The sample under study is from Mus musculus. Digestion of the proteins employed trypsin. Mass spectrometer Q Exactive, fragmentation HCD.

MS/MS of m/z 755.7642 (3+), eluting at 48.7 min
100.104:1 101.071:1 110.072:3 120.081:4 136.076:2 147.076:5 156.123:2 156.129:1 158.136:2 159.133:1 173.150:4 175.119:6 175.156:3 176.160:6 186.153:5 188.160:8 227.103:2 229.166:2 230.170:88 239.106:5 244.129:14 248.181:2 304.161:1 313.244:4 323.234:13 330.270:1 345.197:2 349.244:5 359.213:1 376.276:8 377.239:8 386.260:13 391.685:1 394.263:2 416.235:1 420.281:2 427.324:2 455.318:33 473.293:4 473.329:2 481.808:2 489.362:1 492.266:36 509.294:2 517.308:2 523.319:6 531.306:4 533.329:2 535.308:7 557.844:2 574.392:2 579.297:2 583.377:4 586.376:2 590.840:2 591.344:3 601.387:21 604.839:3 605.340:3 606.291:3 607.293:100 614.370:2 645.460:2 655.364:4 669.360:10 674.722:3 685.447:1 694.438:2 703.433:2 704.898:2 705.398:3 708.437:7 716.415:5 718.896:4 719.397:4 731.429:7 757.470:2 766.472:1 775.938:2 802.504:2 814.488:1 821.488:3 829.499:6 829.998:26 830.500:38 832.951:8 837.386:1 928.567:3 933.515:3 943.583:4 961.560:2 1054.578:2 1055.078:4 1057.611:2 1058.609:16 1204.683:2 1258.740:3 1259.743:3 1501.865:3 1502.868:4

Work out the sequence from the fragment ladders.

From precursor m/z 755.7642 and charge 3+, the neutral mass comes to 2264.271 Da.

Take water plus a proton (19.018) as the start and read the y series from the C-terminus:
y1 147.076: +128.058 = Q
y2 244.129: +97.053 = P
y3 601.387: +357.258 = K(+229.16)
y4 716.415: +115.028 = D
y5 829.499: +113.084 = L/I
y6 928.567: +99.068 = V
y7 1057.611: +129.044 = E
y8 1204.683: +147.072 = F
End of the y ladder to MH+: 1060.60 = an open gap

Reading the b ions from the N-terminus, with a proton (1.007) as the start:
b1 377.239: +376.232 = F with the terminal +229.16
b2 492.266: +115.027 = D
b3 607.293: +115.027 = D

Between the cleavages of b 607.293 and y 1204.683, by the precursor mass: 454.31 = a gap, perhaps K(+229.16) + P

Partial sequence: [TMT6plex]-FDD<gap 454.31>FEVLDK[TMT6plex]PQ. Mass does not tell L from I, so L stands for either.

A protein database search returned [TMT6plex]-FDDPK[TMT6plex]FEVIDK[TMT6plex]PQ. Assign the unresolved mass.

454.31: PK[TMT6plex], 454.311 by calculation
Total: 2264.266 Da calculated, 2264.271 Da from the precursor.

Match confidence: secure, 99%
Assignments:
Q immonium	101.07
F immonium	120.08
y1	147.08
y2-NH3	227.10
cleaved tag	230.17
y2	244.13
a1	349.24
b1	377.24
PK[TMT6plex]-CO internal	427.32
PK[TMT6plex] internal	455.32
DK[TMT6plex] internal	473.29
b2	492.27
b5²⁺	531.31
a3	579.30
y3-H2O	583.38
IDK[TMT6plex] internal	586.38
y3	601.39
b6²⁺	604.84
b6²⁺ 13C	605.34
b3	607.29
b7²⁺	669.36
VIDK[TMT6plex] internal	685.45
y4	716.42
b8²⁺	718.90
b8²⁺ 13C	719.40
PK[TMT6plex]FE internal	731.43
y10-NH3²⁺	821.49
y5	829.50
y10²⁺	830.00
PK[TMT6plex]FEV internal	830.50
b10²⁺	832.95
y6	928.57
PK[TMT6plex]FEVI internal	943.58
y7	1057.61
y8	1204.68